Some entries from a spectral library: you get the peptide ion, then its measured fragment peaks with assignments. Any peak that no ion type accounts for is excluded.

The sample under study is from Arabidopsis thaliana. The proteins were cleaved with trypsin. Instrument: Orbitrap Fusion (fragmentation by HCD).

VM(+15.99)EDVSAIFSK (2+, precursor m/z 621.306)
86.096|8 immonium L/I
120.080|16 immonium F
183.113|14 b_2-CH4SO
234.144|29 y_2
247.111|42 b_2
381.215|47 y_3
491.177|17 b_4
589.308|52 precursor-CH4SO++
652.370|38 y_6
751.436|23 y_7
797.408|15 b_8-CH4SO
866.466|33 y_8
995.503|100 y_9
Posterior probability: 99%

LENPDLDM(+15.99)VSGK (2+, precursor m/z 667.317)
215.139|84 a_2
243.134|76 b_2
291.167|51 y_3
357.178|27 b_3
390.233|12 y_4
473.269|12 y_5-CH4SO
480.230|13 y_9-H2O++
489.235|85 y_9++
537.272|13 y_5
537.743|16 y_10-NH3++
546.255|14 y_10++
652.296|23 y_6
687.307|14 PDLDM(+15.99)V internal
765.380|36 y_7
880.408|22 y_8
913.464|52 y_9-CH4SO
977.463|100 y_9
1091.510|33 y_10
Posterior probability: 99%

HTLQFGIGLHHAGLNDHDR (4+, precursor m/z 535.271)
110.071|100 immonium H
120.080|69 immonium F
175.119|47 y_1
239.115|34 b_2
342.679|20 b_6++
427.204|52 y_3
480.257|52 b_4
517.745|29 y_9++
586.272|46 y_10++
656.273|19 y_5
671.327|57 y_12++
684.348|23 b_6
727.858|23 y_13++
756.371|29 y_14++
826.378|28 y_7
827.385|29 y_7 iso1
829.912|31 y_15++
897.419|58 y_8
1034.487|37 y_9
Posterior probability: 99%

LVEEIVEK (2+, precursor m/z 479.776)
86.096|88 immonium L/I
129.102|6 y_1-H2O
147.113|10 y_1
185.165|100 a_2
213.160|21 b_2
229.119|8 VE internal
231.099|4 EE-CO internal
241.082|3 EE-H2O internal
243.134|3 EI internal
258.145|12 y_2-H2O
259.093|22 EE internal
276.156|22 y_2
324.192|3 b_3-H2O
342.205|3 b_3
354.167|10 EEI-H2O internal
358.160|6 VEE internal
372.178|19 EEI internal
375.225|24 y_3
443.250|5 a_4
453.233|3 b_4-H2O
471.248|10 b_4
488.309|15 y_4
617.355|11 y_5
728.382|10 y_6-H2O
746.396|64 y_6
845.464|21 y_7
Posterior probability: 95%